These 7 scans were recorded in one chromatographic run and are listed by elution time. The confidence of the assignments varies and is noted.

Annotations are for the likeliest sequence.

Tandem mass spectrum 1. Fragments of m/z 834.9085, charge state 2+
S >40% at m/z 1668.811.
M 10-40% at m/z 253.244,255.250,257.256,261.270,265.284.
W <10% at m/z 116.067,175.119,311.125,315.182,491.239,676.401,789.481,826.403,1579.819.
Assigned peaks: y1 +R 175.119, y4 +GVC[Carbamidomethyl] 491.239, b4 676.401, b5 +I 789.481, prec-NH3 2+ 826.403, prec 1668.811
Rank 1: [TMTpro]-SNGLIC[Carbamidomethyl]GGN[Deamidated]GVC[Carbamidomethyl]R
Reliability: good
Bonds covered: 4 of 12

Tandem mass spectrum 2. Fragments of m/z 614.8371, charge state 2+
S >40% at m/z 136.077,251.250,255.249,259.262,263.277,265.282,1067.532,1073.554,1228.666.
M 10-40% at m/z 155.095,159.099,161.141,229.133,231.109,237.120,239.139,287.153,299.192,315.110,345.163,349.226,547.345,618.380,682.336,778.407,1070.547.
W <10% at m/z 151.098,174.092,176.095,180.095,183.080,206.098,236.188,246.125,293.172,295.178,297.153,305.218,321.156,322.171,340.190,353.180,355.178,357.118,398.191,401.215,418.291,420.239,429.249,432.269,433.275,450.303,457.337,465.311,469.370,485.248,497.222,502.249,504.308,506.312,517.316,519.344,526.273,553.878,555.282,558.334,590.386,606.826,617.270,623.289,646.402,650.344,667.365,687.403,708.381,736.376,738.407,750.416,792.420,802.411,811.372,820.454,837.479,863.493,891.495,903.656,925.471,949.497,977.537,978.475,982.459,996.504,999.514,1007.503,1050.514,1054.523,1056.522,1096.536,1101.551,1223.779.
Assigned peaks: y5 682.336, y6 +E 811.372, b1 +[TMTpro]-L 418.291, b2 +E 547.345, b3 +A 618.380, b4 +C[Carbamidomethyl] 778.407, b5 +I 891.495, y2-NH3 321.156, a2 519.344, a3 590.386, a4 750.416, prec 1228.666, Y immonium 136.077
Rank 1: [TMTpro]-LEAC[Carbamidomethyl]IYR
Reliability: tentative

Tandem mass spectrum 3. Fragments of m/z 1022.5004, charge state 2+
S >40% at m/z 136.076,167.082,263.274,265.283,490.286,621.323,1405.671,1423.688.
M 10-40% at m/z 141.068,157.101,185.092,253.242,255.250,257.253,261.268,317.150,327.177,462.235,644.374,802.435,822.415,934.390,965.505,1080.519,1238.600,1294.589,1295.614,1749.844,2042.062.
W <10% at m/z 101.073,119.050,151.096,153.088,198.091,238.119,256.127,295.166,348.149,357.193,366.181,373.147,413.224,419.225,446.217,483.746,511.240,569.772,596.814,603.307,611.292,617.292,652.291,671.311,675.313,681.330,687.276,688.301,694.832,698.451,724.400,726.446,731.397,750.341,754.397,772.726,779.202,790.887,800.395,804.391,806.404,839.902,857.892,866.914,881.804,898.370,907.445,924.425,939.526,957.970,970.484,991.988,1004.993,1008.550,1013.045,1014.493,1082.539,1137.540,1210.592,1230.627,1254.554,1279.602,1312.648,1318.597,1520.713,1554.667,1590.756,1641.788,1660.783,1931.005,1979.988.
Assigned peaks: y2 +YL 295.166, y6 621.323, y8 +GQ 806.404, y9 +T 907.445, b2 +[TMTpro]-GQ 490.286, b4 +PG 644.374, b5 +S 731.397, b6 +A 802.435, b7 +Y 965.505, b8 +D 1080.519, b9 +G 1137.540, b10 +T 1238.600, b11 +G 1295.614, b12 +Q 1423.688, b13 +P 1520.713, b16 +SAA 1749.844, y4-H2O 419.225, y6-H2O 603.307, b12-H2O 1405.671, b14-NH3 1590.756, b15-H2O 1660.783, a10 1210.592, PSA-H2O internal 238.119, PSA internal 256.127, Y immonium 136.076
Rank 1: [TMTpro]-GQPGSAYDGTGQPSAAYL
Reliability: firm
Bonds covered: 12 of 17

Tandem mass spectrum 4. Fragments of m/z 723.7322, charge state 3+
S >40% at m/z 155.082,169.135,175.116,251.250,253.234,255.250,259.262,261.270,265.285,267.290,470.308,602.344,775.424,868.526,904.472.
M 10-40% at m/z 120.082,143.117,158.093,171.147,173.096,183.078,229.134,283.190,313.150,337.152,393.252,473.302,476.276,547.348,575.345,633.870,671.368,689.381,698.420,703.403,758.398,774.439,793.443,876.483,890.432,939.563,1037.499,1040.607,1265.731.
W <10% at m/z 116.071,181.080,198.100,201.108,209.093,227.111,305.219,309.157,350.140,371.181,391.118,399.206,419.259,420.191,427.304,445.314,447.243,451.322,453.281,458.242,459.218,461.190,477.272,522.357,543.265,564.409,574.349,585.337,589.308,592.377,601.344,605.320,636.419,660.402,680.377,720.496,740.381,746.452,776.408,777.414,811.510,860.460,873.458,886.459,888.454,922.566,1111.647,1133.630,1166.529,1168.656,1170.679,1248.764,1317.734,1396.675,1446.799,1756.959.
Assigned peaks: y1 +R 175.116, y4 +PVV 470.308, y5 +D 585.337, y6 +L 698.420, y7 +L 811.510, y8 +G 868.526, y9 +A 939.563, y10 +T 1040.607, y11 +A 1111.647, y12 +G 1168.656, y13 +P 1265.731, b2 +[TMTpro]-PA 473.302, b3 +E 602.344, b4 +S 689.381, b5 +S 776.408, b6 +Q 904.472, y1-NH3 158.093, y4-NH3 453.281, y16-H2O 2+ 775.424, b4-H2O 671.368, b5-H2O 758.398, b6-H2O 886.459, a2 445.314, a3 574.349, SQP internal 313.150
Rank 1: [TMTpro]-PAESSQPGATAGLLDPVVR
Reliability: firm
Bonds covered: 15 of 18

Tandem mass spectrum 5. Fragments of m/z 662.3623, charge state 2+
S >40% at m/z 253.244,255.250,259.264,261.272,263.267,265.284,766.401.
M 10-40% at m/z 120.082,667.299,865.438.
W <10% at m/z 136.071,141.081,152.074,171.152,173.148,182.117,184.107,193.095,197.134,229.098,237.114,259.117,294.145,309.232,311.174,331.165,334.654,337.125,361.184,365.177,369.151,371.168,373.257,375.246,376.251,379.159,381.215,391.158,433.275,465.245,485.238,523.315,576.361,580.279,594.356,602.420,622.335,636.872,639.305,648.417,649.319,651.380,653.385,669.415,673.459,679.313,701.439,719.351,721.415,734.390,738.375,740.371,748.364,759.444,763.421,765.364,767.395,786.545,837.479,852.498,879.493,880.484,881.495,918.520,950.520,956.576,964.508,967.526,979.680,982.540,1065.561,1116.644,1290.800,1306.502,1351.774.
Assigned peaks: b1 +[TMTpro]-A 376.251, b2 +F 523.315, b3 +A 594.356, b4 +G 651.380, b5 +D 766.401, b6 +I 879.493, b7 +A 950.520, FAGD internal 391.158, F immonium 120.082
Rank 1: [TMTpro]-AFAGDIANQL
Reliability: good
Bonds covered: 7 of 9

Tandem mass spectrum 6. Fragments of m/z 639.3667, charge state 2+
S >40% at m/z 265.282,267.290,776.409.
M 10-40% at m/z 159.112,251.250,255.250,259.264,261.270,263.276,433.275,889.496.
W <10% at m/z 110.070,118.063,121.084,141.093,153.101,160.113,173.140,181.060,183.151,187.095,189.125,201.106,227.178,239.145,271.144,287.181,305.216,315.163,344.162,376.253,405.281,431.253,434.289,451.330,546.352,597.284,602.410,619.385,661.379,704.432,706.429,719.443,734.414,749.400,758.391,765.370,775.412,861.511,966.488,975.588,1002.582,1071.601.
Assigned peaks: y2 +VA 189.125, b1 +[TMTpro]-Q 433.275, b2 +I 546.352, b3 +D 661.379, b4 +D 776.409, b5 +I 889.496, b6 +L 1002.582, b4-H2O 758.391, b7-H2O 1071.601, a1 405.281, tag ion 305.216
Rank 1: [TMTpro]-QIDDILSVA
Reliability: firm
Bonds covered: 7 of 8

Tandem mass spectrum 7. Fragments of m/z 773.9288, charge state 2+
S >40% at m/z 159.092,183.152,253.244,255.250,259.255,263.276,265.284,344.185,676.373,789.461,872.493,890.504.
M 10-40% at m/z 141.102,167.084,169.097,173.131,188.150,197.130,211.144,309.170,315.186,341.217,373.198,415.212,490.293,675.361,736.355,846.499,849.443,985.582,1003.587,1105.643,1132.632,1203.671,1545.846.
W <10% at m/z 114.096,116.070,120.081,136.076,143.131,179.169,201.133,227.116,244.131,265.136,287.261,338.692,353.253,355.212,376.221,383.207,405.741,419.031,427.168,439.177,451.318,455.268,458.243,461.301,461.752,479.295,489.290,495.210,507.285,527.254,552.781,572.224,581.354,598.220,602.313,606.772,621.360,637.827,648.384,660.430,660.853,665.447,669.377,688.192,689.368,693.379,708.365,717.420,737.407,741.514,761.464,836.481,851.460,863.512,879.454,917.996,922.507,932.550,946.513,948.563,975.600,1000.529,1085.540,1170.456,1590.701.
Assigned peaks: y3 +PLD 344.185, b2 +[TMTpro]-GQ 490.293, b3 +W 676.373, b4 +L 789.461, b5 +T 890.504, b6 +L 1003.587, b7 +E 1132.632, b8 +A 1203.671, b5-H2O 872.493, b6-H2O 985.582, a3 648.384, a4 761.464, a6 975.600, W immonium 159.092
Rank 1: [TMTpro]-GQWLTLEAPLD
Reliability: firm
Bonds covered: 7 of 10

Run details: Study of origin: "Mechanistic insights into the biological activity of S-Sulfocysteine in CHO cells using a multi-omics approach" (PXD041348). The sample comes from Cricetulus griseus. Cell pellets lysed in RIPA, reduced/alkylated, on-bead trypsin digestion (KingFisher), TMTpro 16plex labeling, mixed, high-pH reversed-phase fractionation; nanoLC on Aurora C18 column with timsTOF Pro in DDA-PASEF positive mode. Sample details: run type: fraction series; strain: CHO-K1 GS; material: cells; extract: tryptic peptides, high pH reversed-phase fraction; fraction: fraction 2. Peptides were produced with trypsin as the protease. Which instrument? timsTOF Pro.